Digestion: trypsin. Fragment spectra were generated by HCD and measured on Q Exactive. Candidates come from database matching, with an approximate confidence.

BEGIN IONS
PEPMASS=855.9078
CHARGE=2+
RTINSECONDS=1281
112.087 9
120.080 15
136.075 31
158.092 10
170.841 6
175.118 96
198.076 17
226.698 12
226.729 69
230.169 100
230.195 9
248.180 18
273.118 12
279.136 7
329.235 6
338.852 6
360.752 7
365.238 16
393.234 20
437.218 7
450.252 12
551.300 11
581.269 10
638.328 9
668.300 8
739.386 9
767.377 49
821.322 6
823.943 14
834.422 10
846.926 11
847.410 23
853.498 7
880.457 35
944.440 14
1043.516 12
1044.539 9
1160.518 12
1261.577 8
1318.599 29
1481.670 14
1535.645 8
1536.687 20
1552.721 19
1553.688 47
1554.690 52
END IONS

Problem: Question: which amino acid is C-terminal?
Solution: Arginine, symbol R.

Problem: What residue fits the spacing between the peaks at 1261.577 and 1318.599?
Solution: A residue mass of 57.021, that of glycine (G), matches the observed gap of 57.022.

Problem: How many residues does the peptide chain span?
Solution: 13 residues long.

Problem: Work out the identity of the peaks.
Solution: 175.118 y1 +R, 437.218 y3 +FD, 581.269 y5 +GS, 668.300 y6 +S, 944.440 y8 +LY, 1160.518 y10 +SE, 1261.577 y11 +T, 1318.599 y12 +G, 393.234 b1 +(+229.16)-Y, 450.252 b2 +G, 551.300 b3 +T, 638.328 b4 +S, 767.377 b5 +E, 880.457 b6 +L, 1043.516 b7 +Y, 1536.687 b12, 158.092 y1-NH3, 273.118 y2-NH3, 365.238 a1, 739.386 a5, 847.410 precursor-NH3²⁺, 112.087 immonium R-NH3, 120.080 immonium F, 136.075 immonium Y, 230.169 whole tag

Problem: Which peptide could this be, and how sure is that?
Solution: (+229.16)-YGTSELYSGSFDR 99%